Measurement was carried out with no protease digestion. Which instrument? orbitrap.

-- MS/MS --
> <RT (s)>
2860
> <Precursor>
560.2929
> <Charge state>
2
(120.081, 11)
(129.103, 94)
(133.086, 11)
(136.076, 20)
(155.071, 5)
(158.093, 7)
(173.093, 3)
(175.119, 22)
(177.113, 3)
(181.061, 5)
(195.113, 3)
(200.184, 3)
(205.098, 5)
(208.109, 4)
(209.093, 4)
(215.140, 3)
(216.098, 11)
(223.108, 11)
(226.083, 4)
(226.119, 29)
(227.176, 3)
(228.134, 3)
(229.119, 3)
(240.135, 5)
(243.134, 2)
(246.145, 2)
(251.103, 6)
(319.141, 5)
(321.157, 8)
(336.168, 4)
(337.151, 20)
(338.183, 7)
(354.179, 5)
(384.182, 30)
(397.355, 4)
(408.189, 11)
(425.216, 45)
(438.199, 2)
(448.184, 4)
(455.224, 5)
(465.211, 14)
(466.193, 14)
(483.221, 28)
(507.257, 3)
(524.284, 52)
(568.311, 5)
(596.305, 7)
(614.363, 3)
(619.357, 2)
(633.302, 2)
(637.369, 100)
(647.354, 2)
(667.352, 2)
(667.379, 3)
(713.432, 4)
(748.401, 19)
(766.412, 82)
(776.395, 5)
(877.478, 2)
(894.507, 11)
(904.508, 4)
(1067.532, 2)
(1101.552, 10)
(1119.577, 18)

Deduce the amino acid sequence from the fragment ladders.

The precursor ion at m/z 560.2929 carries charge 2+, so its neutral mass is 1118.571 Da.

y ladder, read from the C-terminal end, beginning with water plus a proton (19.018):
y1 175.119: +156.101 = R
y2 338.183: +163.064 = Y
y3 425.216: +87.033 = S
y4 524.284: +99.068 = V
y5 637.369: +113.085 = L/I
y6 766.412: +129.043 = E
y7 894.507: +128.095 = K
Gap between the last y ion and the whole peptide (MH+): 225.07 = a gap, left open

b series, N-terminal residue first, counted from a proton (1.007):
b? 226.083: +225.076 = a gap, left open
b? 354.179: +128.096 = K
b? 483.221: +129.042 = E
b? 596.305: +113.084 = L/I

From these steps alone: [225.076]KELVSYR. L stands for leucine or isoleucine, which have the same mass.

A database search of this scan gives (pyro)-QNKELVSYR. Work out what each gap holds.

Gap 225.076 -> (pyro)-QN (225.075)
The whole peptide comes to 1118.572 Da, against 1118.571 measured.

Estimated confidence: confident
Fragment ions: immonium Y 136.076, y1-NH3 158.093, y1 175.119, internal EL-CO 215.140, internal SY-CO 223.108, b2 226.083, internal EL 243.134, internal SY 251.103, y2-NH3 321.157, b3-H2O 336.168, b3-NH3 337.151, y2 338.183, b3 354.179, y3-NH3 408.189, y3 425.216, a4 455.224, b4-H2O 465.211, b4-NH3 466.193, b4 483.221, y4-NH3 507.257, y4 524.284, a5 568.311, b5 596.305, y5-H2O 619.357, y5 637.369, y6-H2O 748.401, y6 766.412, y7-NH3 877.478, y7 894.507, p 1119.577